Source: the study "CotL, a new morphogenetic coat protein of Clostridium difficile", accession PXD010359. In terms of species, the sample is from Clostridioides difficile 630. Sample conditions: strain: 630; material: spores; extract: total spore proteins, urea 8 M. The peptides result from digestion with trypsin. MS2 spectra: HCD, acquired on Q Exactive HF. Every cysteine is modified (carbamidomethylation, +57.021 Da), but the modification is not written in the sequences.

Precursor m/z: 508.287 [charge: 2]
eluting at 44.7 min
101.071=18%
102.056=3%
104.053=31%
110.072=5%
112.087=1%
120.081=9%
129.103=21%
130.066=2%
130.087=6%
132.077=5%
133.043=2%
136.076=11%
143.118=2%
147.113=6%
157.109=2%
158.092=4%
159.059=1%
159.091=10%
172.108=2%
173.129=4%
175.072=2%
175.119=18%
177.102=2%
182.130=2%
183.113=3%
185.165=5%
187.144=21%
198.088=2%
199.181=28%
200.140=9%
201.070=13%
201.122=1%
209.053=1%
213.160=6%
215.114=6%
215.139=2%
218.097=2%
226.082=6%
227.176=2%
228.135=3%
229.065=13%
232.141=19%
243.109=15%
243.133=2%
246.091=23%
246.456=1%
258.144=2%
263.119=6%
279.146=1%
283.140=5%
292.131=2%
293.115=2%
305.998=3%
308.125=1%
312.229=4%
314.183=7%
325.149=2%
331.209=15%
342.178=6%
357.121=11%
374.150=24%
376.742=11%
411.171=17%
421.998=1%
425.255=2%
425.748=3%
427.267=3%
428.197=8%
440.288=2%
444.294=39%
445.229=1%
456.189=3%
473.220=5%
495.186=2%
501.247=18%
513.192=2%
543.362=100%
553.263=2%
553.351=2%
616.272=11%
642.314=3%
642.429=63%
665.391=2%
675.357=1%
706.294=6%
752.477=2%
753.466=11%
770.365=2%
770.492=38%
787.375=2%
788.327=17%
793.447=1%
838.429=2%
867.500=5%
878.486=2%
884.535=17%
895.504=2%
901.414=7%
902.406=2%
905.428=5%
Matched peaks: 175.119 y1 +R, 232.141 y2 +G, 331.209 y3 +V, 444.294 y4 +L, 543.362 y5 +V, 642.429 y6 +V, 770.492 y7 +Q, 884.535 y8 +N, 246.091 b2 +MN, 374.150 b3 +Q, 473.220 b4 +V, 157.109 y1-H2O, 158.092 y1-NH3, 215.114 y2-NH3, 314.183 y3-NH3, 427.267 y4-NH3, 753.466 y7-NH3, 867.500 y8-NH3, 229.065 b2-NH3, 357.121 b3-NH3, 456.189 b4-NH3, 218.097 a2, 185.165 internal VL-CO, 200.140 internal QV-CO, 213.160 internal VL, 228.135 internal QV, 243.109 internal NQ, 312.229 internal VVL, 342.178 internal NQV, 440.288 internal QVVL, 101.071 immonium Q, 104.053 immonium M, 112.087 immonium R-NH3
Rank 1: MNQVVLVGR
Assignment confidence: almost certain
Runners-up: none close
Modifications: none
Elemental formula: C43H78N14O12S
Theoretical neutral mass: 1014.5644 Da
Matched intensity: 61%
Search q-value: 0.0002
Observed mass: 1014.559 Da